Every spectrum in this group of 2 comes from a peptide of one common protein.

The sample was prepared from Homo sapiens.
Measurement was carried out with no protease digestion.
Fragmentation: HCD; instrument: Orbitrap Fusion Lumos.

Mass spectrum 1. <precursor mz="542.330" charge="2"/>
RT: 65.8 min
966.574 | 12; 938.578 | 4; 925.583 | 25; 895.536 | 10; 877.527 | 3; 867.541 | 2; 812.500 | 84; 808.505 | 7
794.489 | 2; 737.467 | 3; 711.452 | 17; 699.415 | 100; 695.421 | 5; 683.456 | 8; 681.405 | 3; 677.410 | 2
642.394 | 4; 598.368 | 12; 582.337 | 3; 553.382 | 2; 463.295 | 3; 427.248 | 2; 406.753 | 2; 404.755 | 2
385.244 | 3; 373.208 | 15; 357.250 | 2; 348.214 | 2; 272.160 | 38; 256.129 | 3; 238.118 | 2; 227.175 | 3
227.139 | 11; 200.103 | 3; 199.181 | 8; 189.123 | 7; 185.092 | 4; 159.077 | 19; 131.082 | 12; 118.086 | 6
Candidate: SALLGRIPSAV
Match probability: 99%
Peak assignments: y7 699.415; y8 812.500; b3 272.160; y9 925.583; b2 159.077; b7 711.452; y4 373.208; a2 131.082; b6 598.368; b10 966.574; b9 895.536; a7 683.456; internal-LL-CO 199.181; b8 808.505; y2 189.123; y1 118.086; a10 938.578; internal-PS 185.092; y6 642.394; internal-LL 227.175; internal-PSA 256.129; y7-H2O 681.405; b9-H2O 877.527; y9^2 463.295; b4 385.244; b8^2 404.755; y8-H2O 794.489; internal-PSA-H2O 238.118; y8^2 406.753; a9 867.541; a4 357.250

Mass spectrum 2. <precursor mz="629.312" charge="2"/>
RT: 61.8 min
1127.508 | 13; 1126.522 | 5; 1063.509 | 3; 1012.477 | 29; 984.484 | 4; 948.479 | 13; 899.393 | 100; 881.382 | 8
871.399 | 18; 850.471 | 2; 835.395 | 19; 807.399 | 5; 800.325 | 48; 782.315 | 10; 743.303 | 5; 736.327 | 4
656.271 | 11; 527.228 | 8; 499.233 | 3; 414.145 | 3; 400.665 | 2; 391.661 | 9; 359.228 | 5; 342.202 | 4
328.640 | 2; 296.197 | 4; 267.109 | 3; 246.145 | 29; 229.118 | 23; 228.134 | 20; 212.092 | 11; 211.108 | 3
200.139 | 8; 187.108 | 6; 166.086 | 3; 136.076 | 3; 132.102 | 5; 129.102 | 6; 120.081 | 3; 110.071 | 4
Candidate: HEM[Oxidation]IESGVINL
Match probability: 99%
Peak assignments: b8 899.393; b7 800.325; b9 1012.477; y2 246.145; y2-NH3 229.118; y2-H2O 228.134; b8-CH4SO 835.395; a8 871.399; b9-CH4SO 948.479; b5 656.271; b7-H2O 782.315; b7-H2O^2 391.661; b8-H2O 881.382; b4 527.228; b10 1126.522; y1 132.102; b6 743.303; y3 359.228; b7-CH4SO 736.327; y3-NH3 342.202; a9 984.484; Imm-H 110.071; b2 267.109; b3 414.145; a4 499.233; b7^2 400.665; b5^2 328.640

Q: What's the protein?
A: ATP synthase F(1) complex subunit beta, mitochondrial (ATP5F1B, P06576).

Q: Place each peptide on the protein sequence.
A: HEMIESGVINL (248-258), SALLGRIPSAV (319-329).

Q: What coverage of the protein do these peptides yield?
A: Sequence coverage: 22/529 residues, 4%.